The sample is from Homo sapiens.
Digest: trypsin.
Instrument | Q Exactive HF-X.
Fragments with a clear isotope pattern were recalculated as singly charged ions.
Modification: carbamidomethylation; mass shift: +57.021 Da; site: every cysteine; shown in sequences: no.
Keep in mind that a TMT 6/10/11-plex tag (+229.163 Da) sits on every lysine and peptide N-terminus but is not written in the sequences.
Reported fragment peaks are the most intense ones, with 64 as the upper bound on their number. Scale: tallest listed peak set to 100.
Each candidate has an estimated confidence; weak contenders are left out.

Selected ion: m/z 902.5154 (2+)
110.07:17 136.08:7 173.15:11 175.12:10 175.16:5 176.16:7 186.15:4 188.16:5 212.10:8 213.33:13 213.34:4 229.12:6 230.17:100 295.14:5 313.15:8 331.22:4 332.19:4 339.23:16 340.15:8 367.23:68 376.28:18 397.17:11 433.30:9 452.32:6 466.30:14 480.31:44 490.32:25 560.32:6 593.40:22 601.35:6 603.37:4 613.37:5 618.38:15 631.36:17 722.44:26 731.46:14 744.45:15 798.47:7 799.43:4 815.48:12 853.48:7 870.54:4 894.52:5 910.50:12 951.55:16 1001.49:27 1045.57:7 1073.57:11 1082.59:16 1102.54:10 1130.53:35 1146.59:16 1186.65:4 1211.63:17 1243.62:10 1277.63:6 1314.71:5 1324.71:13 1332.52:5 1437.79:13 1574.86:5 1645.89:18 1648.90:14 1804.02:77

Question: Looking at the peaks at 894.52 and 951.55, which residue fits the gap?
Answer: The spacing comes out at 57.03. That corresponds to glycine (G), residue mass 57.02.

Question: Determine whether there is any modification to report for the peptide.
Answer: No.

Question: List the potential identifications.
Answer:
1) HLIEMGYLQGGK [firm]

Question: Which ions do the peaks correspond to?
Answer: imm(H) 110.07, imm(Y) 136.08, cleaved tag 230.17, a1 339.23, b1 367.23, y1 376.28, y2 433.30, a2 452.32, b2 480.31, y3 490.32, b3 593.40, y4-NH3 601.35, y4 618.38, b4 722.44, y5 731.46, b5 853.48, y6 894.52, b6 910.50, y7 951.55, a7 1045.57, b7 1073.57, y8 1082.59, b8 1186.65, y9 1211.63, b9 1314.71, y10 1324.71, y11 1437.79, parent 1804.02

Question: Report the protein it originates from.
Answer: N-acylneuraminate cytidylyltransferase (CMAS, Q8NFW8), residues 223 to 234.

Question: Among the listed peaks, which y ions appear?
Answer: y1, y2, y3, y4, y5, y6, y7, y8, y9, y10 and y11.

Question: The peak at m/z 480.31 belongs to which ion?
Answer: m/z 480.31 is labelled b2, which refers to the first 2 residues (HL), charge 1+.

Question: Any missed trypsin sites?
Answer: None were missed.